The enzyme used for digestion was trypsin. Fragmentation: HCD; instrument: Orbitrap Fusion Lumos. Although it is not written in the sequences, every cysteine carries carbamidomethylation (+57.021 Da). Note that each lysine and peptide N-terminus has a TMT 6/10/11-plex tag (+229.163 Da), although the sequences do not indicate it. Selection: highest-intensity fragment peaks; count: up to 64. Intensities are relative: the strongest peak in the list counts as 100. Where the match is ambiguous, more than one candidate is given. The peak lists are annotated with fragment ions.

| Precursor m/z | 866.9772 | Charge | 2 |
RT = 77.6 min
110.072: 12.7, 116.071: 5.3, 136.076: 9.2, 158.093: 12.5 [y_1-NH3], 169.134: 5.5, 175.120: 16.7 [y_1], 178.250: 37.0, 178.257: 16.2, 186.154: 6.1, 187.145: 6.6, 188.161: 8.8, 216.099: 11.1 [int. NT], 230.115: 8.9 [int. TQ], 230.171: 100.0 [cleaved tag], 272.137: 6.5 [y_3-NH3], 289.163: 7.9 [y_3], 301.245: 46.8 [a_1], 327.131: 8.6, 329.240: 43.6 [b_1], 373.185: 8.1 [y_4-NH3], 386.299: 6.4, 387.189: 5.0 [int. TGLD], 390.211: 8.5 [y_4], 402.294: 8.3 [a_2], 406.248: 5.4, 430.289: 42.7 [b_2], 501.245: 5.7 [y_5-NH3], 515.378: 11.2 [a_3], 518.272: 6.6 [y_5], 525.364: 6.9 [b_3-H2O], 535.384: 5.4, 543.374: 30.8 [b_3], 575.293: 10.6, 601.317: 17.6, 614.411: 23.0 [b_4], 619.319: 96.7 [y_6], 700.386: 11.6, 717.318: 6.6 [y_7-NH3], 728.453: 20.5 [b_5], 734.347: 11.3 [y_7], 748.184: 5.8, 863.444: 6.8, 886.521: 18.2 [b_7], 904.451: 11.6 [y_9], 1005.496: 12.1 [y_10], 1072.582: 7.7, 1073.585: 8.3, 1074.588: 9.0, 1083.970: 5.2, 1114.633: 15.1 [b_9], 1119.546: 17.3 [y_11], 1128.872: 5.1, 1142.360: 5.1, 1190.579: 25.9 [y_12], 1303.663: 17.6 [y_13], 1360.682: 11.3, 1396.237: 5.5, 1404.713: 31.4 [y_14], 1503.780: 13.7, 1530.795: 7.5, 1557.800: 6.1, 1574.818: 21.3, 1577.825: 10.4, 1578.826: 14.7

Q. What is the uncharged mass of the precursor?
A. Multiplying (m/z − 1.00728) by 2 gives a neutral mass of 1731.940 Da.

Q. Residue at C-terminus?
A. Residue: arginine (R).

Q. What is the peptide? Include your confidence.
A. VTLANTGLDTQTGGR (very strong, 99%)

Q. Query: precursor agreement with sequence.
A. Theoretical m/z = 866.9732, thus error = +4.6 ppm.